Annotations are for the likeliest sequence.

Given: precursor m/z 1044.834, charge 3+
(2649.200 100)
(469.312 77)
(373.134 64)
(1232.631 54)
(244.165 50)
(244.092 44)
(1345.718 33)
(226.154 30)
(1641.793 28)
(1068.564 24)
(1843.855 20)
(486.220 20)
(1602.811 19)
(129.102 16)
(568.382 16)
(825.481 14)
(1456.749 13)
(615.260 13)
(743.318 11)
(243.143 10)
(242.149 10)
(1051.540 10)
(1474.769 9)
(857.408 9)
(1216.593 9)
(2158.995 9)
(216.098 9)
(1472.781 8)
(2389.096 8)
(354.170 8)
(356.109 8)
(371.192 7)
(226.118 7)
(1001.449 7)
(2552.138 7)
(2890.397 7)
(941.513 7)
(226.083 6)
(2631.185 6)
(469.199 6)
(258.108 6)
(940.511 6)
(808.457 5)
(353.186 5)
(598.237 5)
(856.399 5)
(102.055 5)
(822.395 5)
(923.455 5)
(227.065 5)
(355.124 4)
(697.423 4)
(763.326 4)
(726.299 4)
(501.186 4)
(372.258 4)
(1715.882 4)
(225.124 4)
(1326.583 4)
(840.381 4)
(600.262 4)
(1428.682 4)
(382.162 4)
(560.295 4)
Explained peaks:
2649.200	y23+
1641.793	y14+
1843.855	y16+
242.149	b2+
1216.593	y10+
2158.995	y19+
2389.096	y21+
2552.138	y22+
2631.185	y23-H2O+
102.055	imm(E)
225.124	b2-NH3+
1428.682	y12+
560.295	y4+
Likeliest peptide: IQNKPYTETVDSDGRPDEVVAEEAWQR - fairly high
Molecular formula: C134H206N38O49
Calculated mass: 3131.4796 Da
Share of listed intensity explained: 23%
Cleavages seen: 10 of 26
Neutral mass: 3131.480 Da

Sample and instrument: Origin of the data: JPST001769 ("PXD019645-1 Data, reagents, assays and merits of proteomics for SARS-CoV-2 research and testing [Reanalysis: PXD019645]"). Cell line proteomes, likely fractionated for deep coverage and in part stable isotope labelled; LC-MS/MS on Orbitrap Fusion Lumos; reprocessed with MaxQuant. Protein cleavage by trypsin. Tandem mass spectra were obtained on Orbitrap Fusion Lumos.